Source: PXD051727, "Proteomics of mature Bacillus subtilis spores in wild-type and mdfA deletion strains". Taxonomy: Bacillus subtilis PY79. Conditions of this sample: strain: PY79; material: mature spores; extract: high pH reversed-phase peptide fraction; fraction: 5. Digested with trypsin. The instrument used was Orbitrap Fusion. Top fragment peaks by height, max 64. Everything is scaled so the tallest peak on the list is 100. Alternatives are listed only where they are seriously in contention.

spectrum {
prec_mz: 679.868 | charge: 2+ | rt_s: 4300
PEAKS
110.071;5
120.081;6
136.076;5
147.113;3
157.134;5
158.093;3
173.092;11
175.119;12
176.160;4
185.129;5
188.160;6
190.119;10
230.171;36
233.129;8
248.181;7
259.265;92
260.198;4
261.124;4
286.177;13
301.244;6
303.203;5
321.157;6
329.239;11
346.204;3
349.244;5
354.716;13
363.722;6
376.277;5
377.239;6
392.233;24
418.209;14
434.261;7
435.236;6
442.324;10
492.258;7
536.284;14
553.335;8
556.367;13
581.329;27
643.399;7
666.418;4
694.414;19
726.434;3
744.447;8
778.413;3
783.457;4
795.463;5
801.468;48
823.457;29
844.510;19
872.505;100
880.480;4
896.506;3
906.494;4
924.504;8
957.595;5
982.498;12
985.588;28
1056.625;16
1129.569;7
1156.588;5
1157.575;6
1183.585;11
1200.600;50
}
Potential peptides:
  (+229.16)-FGFIETPYR [99%]
Mods: a TMT 6/10/11-plex tag on the N-terminus; Formula: C63[13C]4H96N13[15N]O16; Theoretical neutral mass: 1357.7233 Da; Intensity explained: 29%; Backbone bonds with an ion: 7 of 8; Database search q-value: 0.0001; Organism: Bacillus subtilis; Residues the ladder does not order: P7-Y8
Ions assigned: y1 at 175.119, y3 at 435.236, y4 at 536.284, y6 at 778.413, y8 at 982.498, b1 at 377.239, b2 at 434.261, b3 at 581.329, b4 at 694.414, b5 at 823.457, b6 at 924.504, y1-NH3 at 158.093, y2-NH3 at 321.157, y3-NH3 at 418.209, b6-H2O at 906.494, a1 at 349.244, a3 at 553.335, a4 at 666.418, a5 at 795.463, a6 at 896.506, F immonium at 120.081, Y immonium at 136.076, tag ion at 230.171